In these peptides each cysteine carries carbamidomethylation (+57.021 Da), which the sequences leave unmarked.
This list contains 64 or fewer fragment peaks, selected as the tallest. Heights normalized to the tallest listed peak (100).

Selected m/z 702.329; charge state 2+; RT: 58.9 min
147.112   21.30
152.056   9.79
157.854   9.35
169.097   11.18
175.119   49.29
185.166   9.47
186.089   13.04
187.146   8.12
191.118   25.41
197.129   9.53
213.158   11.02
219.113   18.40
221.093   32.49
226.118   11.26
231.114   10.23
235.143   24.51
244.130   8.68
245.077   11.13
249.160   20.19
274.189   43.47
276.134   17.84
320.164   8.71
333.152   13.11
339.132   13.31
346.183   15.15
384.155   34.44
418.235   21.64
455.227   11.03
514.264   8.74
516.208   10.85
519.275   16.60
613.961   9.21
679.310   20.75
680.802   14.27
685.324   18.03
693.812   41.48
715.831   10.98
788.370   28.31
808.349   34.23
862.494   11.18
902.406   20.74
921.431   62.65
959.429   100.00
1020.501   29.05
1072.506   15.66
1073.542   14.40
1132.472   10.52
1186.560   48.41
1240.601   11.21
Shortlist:
1. YGYVIECTGVDK: secure
PTMs: only the fixed ones
Elemental formula: C62H94N14O21S
Monoisotopic mass: 1402.6439 Da
Intensity explained: 32%
Protein: Glutamine--tRNA ligase (glnS, Q1LQ72)
Organism: Cupriavidus metallidurans
Interpreted peaks:
y8	921.431
precursor-NH3++	693.812
b3	384.155
y7	808.349
b2	221.093
y9	1020.501
y4	418.235
y1	147.112
y6	679.310
y5	519.275
y11	1240.601
y2-H2O	244.130

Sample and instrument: This one is from Cupriavidus metallidurans CH34. Experimental condition: medium: Tris-buffered mineral salt medium with sodium gluconate. Digestion of the proteins employed trypsin. Instrument used: Orbitrap Exploris 480. Fragmentation used: HCD.